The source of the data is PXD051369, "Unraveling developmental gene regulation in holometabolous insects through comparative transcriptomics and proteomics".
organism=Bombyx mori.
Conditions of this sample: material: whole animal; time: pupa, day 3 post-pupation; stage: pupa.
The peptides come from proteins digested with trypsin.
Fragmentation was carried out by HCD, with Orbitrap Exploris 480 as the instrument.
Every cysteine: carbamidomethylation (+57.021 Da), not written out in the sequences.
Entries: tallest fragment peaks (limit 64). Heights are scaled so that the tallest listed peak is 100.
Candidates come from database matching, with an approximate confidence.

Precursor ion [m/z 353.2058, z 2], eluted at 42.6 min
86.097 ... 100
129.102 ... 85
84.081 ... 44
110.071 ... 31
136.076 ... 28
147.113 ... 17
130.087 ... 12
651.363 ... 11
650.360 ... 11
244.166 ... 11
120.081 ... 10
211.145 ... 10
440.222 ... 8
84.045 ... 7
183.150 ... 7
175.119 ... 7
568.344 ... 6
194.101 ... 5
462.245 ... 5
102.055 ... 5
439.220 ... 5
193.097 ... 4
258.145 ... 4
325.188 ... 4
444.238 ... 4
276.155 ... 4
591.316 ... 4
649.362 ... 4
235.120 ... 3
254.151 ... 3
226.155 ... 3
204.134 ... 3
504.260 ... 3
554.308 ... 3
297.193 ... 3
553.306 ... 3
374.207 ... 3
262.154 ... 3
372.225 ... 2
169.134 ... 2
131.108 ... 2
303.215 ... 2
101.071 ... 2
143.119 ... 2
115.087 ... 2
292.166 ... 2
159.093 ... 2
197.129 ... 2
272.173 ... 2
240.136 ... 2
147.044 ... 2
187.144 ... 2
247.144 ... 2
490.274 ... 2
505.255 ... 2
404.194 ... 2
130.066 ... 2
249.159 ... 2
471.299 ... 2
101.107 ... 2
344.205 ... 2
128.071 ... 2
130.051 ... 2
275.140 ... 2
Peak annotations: 147.11: y1, 244.17: y2, 372.23: y4, 471.30: y5, 568.34: y6, 235.12: b2, 462.25: b5, 129.10: y1-H2O, 130.09: y1-NH3, 226.16: y2-H2O, 297.19: y3-H2O, 444.24: b5-H2O, 344.21: precursor-H2O^2, 84.08: Imm-K-NH3, 101.11: Imm-K, 110.07: Imm-H
Suggested sequence: HPVGAPK
Match probability: 80%
Precursor neutral mass: 704.397 Da